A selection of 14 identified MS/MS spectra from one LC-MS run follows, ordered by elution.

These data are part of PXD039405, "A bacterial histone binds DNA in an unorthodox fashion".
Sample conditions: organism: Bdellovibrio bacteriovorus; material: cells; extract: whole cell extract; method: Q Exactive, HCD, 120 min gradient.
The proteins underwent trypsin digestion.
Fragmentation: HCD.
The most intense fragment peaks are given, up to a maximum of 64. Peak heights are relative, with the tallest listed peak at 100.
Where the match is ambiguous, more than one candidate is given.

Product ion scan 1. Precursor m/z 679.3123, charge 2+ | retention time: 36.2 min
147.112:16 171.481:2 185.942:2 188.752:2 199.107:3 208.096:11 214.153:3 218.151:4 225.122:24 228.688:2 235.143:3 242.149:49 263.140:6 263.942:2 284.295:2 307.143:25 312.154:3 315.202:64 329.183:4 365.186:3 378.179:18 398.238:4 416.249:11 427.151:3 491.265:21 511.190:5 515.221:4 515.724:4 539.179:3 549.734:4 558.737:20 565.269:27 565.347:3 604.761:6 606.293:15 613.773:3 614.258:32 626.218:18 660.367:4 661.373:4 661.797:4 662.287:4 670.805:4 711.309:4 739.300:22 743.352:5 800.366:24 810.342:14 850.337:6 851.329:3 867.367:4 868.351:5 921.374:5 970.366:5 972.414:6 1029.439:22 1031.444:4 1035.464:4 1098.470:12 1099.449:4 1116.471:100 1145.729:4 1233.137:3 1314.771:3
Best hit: LQSGGDGHDIAC(+57.02)K
Match confidence: 99%
Calculated monoisotopic mass: 1356.6092 Da; Matched intensity: 61%; Source protein: PhnA protein (B9G79_06050, A0A1Z3N6T4); Residues: 89-101; Observed mass: 1356.610 Da
Peak annotations:
1116.471,y11
242.149,b2
614.258,y12-NH3 2+
307.143,y2
800.366,y7
225.122,b2-NH3
1029.439,y10
491.265,y4
558.737,y11 2+
378.179,y3
147.112,y1
606.293,y5
1098.470,y11-H2O
850.337,b9-NH3
972.414,y9
743.352,y6
515.724,y10 2+ isotope
670.805,parent-NH3 2+
867.367,b9
1099.449,y11-NH3
515.221,y10 2+
549.734,y11-H2O 2+
329.183,b3
613.773,y12-H2O 2+
312.154,b3-NH3
214.153,a2

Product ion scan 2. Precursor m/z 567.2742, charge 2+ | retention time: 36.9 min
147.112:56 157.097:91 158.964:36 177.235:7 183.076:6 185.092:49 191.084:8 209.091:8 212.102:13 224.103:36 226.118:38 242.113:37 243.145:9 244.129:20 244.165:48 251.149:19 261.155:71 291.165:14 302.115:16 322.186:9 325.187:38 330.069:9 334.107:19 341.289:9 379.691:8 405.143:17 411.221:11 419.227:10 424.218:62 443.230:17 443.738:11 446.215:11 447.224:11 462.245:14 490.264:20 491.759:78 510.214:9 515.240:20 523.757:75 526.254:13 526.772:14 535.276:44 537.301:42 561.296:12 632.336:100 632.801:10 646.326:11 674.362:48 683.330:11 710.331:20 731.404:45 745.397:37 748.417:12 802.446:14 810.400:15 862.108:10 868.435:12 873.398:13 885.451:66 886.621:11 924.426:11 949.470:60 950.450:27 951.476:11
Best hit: SPGM(+15.99)AHLYNK
Match confidence: 99%
Calculated monoisotopic mass: 1132.5335 Da; Matched intensity: 55%; Source protein: Threonine ammonia-lyase (B9G79_13350, A0A1Z3NAI7); Residues: 207-216; Observed mass: 1132.534 Da
Peak annotations:
157.097,a2
491.759,y9-CH4SO 2+
523.757,y9 2+
261.155,y2
885.451,y8-CH4SO
424.218,y3
147.112,y1
185.092,b2
674.362,y5
535.276,parent-CH4SO 2+
537.301,y4
745.397,y6
242.113,b3
224.103,b3-H2O
515.240,y9-NH3 2+
710.331,b7
244.129,y2-NH3
251.149,HL internal
302.115,PGM(+15.99) internal
873.398,b8
646.326,b7-CH4SO
243.145,y2-H2O
510.214,PGM(+15.99)AH internal
322.186,AHL internal

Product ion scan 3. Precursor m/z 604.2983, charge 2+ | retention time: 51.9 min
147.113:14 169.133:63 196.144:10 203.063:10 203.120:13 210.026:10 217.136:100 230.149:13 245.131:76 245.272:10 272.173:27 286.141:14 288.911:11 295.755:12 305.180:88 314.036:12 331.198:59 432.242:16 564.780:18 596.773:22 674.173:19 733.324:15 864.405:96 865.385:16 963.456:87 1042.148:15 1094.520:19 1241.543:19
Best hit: IMVSSEETPSK
Match confidence: 99%
Calculated monoisotopic mass: 1206.5802 Da; Matched intensity: 54%; Source protein: histidine kinase (B9G79_02660, A0A1Z3ND39); Residues: 510-520; Observed mass: 1206.582 Da
Peak annotations:
217.136,a2
864.405,y8
963.456,y9
245.131,b2
331.198,y3
1094.520,y10
432.242,y4
147.113,y1
286.141,TPS internal

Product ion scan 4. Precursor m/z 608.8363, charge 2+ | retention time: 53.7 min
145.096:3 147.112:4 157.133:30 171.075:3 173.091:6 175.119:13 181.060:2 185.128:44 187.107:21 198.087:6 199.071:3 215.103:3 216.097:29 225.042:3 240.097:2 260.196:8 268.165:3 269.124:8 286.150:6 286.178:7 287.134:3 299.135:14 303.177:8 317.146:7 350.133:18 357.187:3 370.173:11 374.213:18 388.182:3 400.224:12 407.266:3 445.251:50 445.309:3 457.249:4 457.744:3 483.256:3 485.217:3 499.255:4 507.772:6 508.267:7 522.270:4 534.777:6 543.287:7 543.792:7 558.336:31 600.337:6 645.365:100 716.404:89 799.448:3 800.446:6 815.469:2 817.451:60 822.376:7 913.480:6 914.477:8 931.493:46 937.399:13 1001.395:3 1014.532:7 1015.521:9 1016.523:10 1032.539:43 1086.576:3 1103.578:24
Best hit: IATNTASIAAQR
Match confidence: 99%
Calculated monoisotopic mass: 1215.6571 Da; Matched intensity: 81%; Observed mass: 1215.658 Da
Peak annotations:
645.365,y6
716.404,y7
817.451,y8
445.251,y4
931.493,y9
185.128,b2
1032.539,y10
558.336,y5
157.133,a2
216.097,TN internal
1103.578,y11
374.213,y3
299.135,TNT-H2O internal
175.119,y1
1016.523,y10-NH3 isotope
1015.521,y10-NH3
303.177,y2
269.124,ATN-H2O internal
1014.532,y10-H2O
543.792,y11-H2O 2+ isotope
317.146,TNT internal
543.287,y11-H2O 2+
286.178,b3
198.087,TN-H2O internal
913.480,y9-H2O
507.772,y10-H2O 2+
286.150,y2-NH3
173.091,AT internal
457.249,y9-H2O 2+
799.448,y8-H2O
268.165,b3-H2O
388.182,ATNT internal
483.256,b5-H2O
287.134,ATN internal
357.187,y3-NH3
145.096,AT-CO internal

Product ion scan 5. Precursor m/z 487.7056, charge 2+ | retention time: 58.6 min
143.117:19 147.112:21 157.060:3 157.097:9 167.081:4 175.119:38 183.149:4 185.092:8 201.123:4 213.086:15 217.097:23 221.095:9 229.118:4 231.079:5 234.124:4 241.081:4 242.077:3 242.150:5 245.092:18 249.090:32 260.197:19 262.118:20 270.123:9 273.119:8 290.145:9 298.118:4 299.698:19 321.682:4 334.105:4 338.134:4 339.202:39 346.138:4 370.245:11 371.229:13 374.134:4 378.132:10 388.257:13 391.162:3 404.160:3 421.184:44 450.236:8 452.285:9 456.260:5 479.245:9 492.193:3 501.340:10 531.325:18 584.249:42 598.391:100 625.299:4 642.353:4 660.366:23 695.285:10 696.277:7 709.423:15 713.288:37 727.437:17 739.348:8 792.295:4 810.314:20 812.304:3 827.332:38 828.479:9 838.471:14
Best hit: FNEYMDR
Match confidence: 99%
Calculated monoisotopic mass: 973.3964 Da; Matched intensity: 33%; Source protein: FHA domain-containing protein (B9G79_15965, A0A1Z3NBY4); Residues: 177-183; Observed mass: 973.397 Da
Peak annotations:
421.184,y3
584.249,y4
827.332,y6
175.119,y1
713.288,y5
262.118,b2
810.314,y6-NH3
245.092,b2-NH3
695.285,y5-H2O
290.145,y2
273.119,y2-NH3
374.134,b3-NH3
234.124,a2
404.160,y3-NH3
391.162,b3
Likely co-fragmented peptide: M(+15.99)TEPIQIK, charge 2, m/z 488.26; its peaks: y1 147.112, b2 249.090, y2 260.197, b3 378.132, y3 388.257, y4 501.340, y5 598.391, y6 727.437, y7 828.479

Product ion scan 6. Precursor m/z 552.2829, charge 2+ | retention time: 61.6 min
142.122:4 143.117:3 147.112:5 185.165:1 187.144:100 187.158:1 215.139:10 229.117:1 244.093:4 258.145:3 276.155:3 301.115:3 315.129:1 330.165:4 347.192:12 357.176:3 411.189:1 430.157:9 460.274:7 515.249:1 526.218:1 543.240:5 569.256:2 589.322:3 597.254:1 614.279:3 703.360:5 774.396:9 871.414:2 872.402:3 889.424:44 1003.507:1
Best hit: TIDANELAEK
Match confidence: 99%
Calculated monoisotopic mass: 1102.5506 Da; Matched intensity: 90%; Source protein: D-arabinose 5-phosphate isomerase (B9G79_14465, A0A1Z3NB16); Residues: 276-285; Observed mass: 1102.551 Da
Peak annotations:
187.144,a2
889.424,y8
347.192,y3
215.139,b2
774.396,y7
430.157,DANE internal
460.274,y4
147.112,y1
703.360,y6
330.165,b3
244.093,NE internal
872.402,y8-NH3
589.322,y5
276.155,y2
258.145,y2-H2O
357.176,NEL internal
301.115,DAN internal
871.414,y8-H2O
315.129,ANE internal
515.249,b5
229.117,ID internal

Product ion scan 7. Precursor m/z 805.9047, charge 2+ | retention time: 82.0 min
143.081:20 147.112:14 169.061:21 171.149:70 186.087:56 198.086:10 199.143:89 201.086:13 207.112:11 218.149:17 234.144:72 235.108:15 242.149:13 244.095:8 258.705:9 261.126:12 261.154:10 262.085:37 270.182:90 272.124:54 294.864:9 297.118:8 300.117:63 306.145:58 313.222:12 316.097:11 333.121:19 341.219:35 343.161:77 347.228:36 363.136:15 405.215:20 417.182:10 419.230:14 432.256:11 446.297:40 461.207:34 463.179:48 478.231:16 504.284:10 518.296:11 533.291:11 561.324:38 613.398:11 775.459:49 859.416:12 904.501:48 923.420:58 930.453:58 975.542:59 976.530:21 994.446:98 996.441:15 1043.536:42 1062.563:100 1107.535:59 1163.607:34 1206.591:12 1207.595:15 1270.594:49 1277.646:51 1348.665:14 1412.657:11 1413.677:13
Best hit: VVAAYLADQM(+15.99)TDVAK
Match confidence: 99%
Calculated monoisotopic mass: 1609.8022 Da; Matched intensity: 42%; Source protein: Chemotaxis protein MotB (B9G79_03135, A0A1Z3N583); Residues: 115-129; Observed mass: 1609.795 Da
Peak annotations:
994.446,y9
270.182,b3
199.143,b2
171.149,a2
1107.535,y10
923.420,y8
930.453,y9-CH4SO
306.145,AAY internal
1270.594,y11
1043.536,y10-CH4SO
341.219,b4
405.215,VAAY internal
218.149,y2
1207.595,y11-CH4SO isotope
147.112,y1
419.230,AAYL internal
1348.665,y13-CH4SO
242.149,VAA internal
313.222,a4
1206.591,y11-CH4SO
859.416,y8-CH4SO
1412.657,y13
533.291,y5
504.284,b5
Likely co-fragmented peptide: GQM(+15.99)NTSAETIDVLSK, charge 2, m/z 805.39; its peaks: b2 186.087, y2 234.144, b3 333.121, y3 347.228, y4 446.297, y5 561.324, y8 904.501, y10 1062.563, y11 1163.607, y12 1277.646

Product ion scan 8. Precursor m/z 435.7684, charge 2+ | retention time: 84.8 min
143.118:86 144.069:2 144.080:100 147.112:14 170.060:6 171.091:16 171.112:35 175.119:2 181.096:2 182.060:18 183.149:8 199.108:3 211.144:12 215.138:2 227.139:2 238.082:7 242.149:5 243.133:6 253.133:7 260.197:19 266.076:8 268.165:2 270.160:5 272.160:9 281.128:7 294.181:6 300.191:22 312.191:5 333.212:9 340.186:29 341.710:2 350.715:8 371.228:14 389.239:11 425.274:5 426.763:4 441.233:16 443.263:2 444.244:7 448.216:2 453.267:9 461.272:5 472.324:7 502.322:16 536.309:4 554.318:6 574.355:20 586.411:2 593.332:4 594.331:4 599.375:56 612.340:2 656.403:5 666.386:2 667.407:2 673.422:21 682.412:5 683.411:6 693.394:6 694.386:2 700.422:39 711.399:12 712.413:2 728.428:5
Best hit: GITPLELK
Match confidence: 99%
Calculated monoisotopic mass: 869.5222 Da; Matched intensity: 58%; Source protein: Histidine ammonia-lyase (B9G79_05545, A0A1Z3N6K1); Residues: 179-186; Observed mass: 869.522 Da
Peak annotations:
143.118,a2
599.375,y5
700.422,y6
171.112,b2
340.186,PLE internal
300.191,y5 2+
260.197,y2
441.233,TPLE internal
502.322,y4
147.112,y1
371.228,y3-H2O
211.144,PL internal
389.239,y3
272.160,b3
453.267,PLEL internal
183.149,PL-CO internal
350.715,y6 2+
243.133,LE internal
294.181,ITP-H2O internal
682.412,y6-H2O
312.191,ITP internal
425.274,ITPL internal
593.332,b6-H2O
426.763,parent-H2O 2+
199.108,TP internal
215.138,IT internal
341.710,y6-H2O 2+
181.096,TP-H2O internal

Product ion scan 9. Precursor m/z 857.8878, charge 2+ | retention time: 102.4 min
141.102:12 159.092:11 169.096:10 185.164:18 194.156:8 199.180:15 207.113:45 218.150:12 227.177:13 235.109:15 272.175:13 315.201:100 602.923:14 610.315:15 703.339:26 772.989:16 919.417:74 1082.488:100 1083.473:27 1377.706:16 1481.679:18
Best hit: AYGNNLYSEWSDPAK
Match confidence: 90%
Calculated monoisotopic mass: 1713.7635 Da; Matched intensity: 70%; Source protein: FecR protein domain-containing protein (Bd3392, Q6MHZ2); Residues: 414-428; Observed mass: 1713.761 Da
Peak annotations:
1082.488,y9
315.201,y3
919.417,y8
207.113,a2
703.339,y6
235.109,b2
218.150,y2
141.102,PA-CO internal
159.092,W immonium
169.096,PA internal

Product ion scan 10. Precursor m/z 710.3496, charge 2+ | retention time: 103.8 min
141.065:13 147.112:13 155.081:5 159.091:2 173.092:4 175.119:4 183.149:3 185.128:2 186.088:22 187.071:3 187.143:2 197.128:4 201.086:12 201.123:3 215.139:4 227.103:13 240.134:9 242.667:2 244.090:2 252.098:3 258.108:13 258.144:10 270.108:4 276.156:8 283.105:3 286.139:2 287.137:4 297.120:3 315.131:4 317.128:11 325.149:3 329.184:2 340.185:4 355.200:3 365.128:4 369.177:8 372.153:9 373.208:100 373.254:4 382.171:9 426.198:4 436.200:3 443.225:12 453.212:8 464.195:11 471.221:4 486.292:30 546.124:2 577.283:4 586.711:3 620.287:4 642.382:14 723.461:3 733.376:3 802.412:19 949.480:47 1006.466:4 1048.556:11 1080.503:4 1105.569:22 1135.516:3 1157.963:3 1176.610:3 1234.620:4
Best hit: GGAEGVFC(+57.02)GVLPEK
Match confidence: 99%
Calculated monoisotopic mass: 1418.6864 Da; Matched intensity: 76%; Observed mass: 1418.685 Da
Peak annotations:
373.208,y3
949.480,y8
486.292,y4
186.088,b3
1105.569,y10
802.412,y7
642.382,y6
258.108,GAE internal
227.103,PE internal
147.112,y1
443.225,a6
201.086,AE internal
317.128,C(+57.02)GV internal
1048.556,y9
464.195,GVFC(+57.02) internal
258.144,y2-H2O
372.153,b5
276.156,y2
453.212,b6-H2O
365.128,FC(+57.02)G internal
315.131,b4
471.221,b6
173.092,AE-CO internal
1234.620,y11
287.137,a4
340.185,LPE internal
355.200,y3-H2O
187.071,EG internal
297.120,b4-H2O
286.139,EGV internal

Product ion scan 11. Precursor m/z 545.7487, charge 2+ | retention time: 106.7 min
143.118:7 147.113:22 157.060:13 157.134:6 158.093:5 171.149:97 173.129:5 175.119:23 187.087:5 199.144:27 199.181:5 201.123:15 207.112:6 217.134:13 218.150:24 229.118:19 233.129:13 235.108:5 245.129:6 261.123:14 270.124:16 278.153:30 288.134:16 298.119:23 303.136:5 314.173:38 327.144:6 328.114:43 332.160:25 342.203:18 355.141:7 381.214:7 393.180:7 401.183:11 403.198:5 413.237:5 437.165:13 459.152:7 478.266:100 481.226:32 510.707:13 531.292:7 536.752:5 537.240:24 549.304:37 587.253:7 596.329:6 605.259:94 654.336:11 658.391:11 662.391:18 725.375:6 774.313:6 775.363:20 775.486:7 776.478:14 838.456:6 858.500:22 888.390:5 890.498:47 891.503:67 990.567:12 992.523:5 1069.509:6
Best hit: EWGLPDDMK
Match confidence: 99%
Calculated monoisotopic mass: 1089.4801 Da; Matched intensity: 27%; Source protein: Probable periplasmic serine endoprotease DegP-like (B9G79_05350, A0A1Z3N6D9); Residues: 402-410; Observed mass: 1089.483 Da
Peak annotations:
605.259,y5
328.114,PDD internal
481.226,y8 2+
278.153,y2
298.119,b2-H2O
147.113,y1
775.363,y7
288.134,a2
261.123,y2-NH3
355.141,b3-H2O
587.253,y5-H2O
459.152,PDDM internal
393.180,y3
303.136,y5 2+
Likely co-fragmented peptide: VVDLLAPYAK, charge 2, m/z 544.82; its peaks: b2 199.144, y2 218.150, b3 314.173, y3 381.214, y4 478.266, y5 549.304, y6 662.391, y8 890.498

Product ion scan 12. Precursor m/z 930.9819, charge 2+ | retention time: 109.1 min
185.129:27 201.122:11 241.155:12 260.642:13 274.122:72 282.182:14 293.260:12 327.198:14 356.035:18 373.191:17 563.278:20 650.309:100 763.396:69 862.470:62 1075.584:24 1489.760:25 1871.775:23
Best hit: IC(+57.02)VENGLNVVISGGTGSGK
Match confidence: 90%
Calculated monoisotopic mass: 1859.9411 Da; Matched intensity: 70%; Observed mass: 1859.949 Da
Peak annotations:
650.309,y8
274.122,b2
763.396,y9
862.470,y10
1075.584,y12
563.278,y7
373.191,b3
201.122,IS internal

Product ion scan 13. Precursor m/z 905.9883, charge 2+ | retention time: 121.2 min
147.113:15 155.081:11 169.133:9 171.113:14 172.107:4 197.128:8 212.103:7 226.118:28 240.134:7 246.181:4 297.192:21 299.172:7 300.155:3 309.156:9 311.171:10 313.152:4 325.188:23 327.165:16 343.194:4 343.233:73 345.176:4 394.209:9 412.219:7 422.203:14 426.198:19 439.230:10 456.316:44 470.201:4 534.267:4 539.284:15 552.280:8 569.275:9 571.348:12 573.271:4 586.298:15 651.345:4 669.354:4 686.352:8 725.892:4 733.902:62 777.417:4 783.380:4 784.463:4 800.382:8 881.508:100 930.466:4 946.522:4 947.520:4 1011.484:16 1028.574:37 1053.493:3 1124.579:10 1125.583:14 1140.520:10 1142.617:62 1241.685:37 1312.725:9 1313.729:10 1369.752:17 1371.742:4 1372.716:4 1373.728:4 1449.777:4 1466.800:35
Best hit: IGSSPGAVNFPNVDLPVK
Match confidence: 99%
Calculated monoisotopic mass: 1809.9625 Da; Matched intensity: 80%; Source protein: D-3-phosphoglycerate dehydrogenase (B9G79_04795, A0A1Z3N641); Residues: 310-327; Observed mass: 1809.962 Da
Peak annotations:
881.508,y8
343.233,y3
733.902,y14 2+
1142.617,y10
456.316,y4
1028.574,y9
1241.685,y11
1466.800,y14
226.118,PGA internal
325.188,PGAV internal
426.198,PNVD internal
1369.752,y13
327.165,b4-H2O
539.284,PNVDL internal
586.298,PGAVNF internal
147.113,y1
1125.583,y10-NH3
171.113,b2
571.348,y5
155.081,PG internal
311.171,PNV internal
1313.729,y12 isotope
439.230,PGAVN internal
1312.725,y12
169.133,PV-CO internal
552.280,b7-H2O
197.128,PV internal
212.103,PN internal
240.134,b3-H2O
930.466,b10
669.354,b8
246.181,y2
345.176,b4
777.417,y15 2+
313.152,SPGA internal
1449.777,y14-NH3
651.345,b8-H2O

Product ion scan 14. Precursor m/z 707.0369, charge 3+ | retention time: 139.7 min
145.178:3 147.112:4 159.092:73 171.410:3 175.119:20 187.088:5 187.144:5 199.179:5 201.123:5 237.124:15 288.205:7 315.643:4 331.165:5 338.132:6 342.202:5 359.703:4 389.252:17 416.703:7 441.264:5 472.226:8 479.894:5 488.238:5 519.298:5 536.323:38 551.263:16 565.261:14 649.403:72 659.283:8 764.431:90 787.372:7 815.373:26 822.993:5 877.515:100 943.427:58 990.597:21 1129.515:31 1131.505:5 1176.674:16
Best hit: TYQHEGVQWLLDLFTLR
Match confidence: 99%
Calculated monoisotopic mass: 2118.0898 Da; Matched intensity: 86%; Source protein: Uncharacterized protein (B9G79_10575, A0A1Z3N978); Residues: 863-879; Observed mass: 2118.089 Da
Peak annotations:
877.515,y7
764.431,y6
159.092,W immonium
649.403,y5
943.427,b8
536.323,y4
1129.515,b9
815.373,b7
990.597,y8
175.119,y1
389.252,y3
1176.674,y9
237.124,a2
565.261,b9 2+
659.283,b5
472.226,b8 2+
288.205,y2
787.372,a7
342.202,LLD internal
519.298,y4-NH3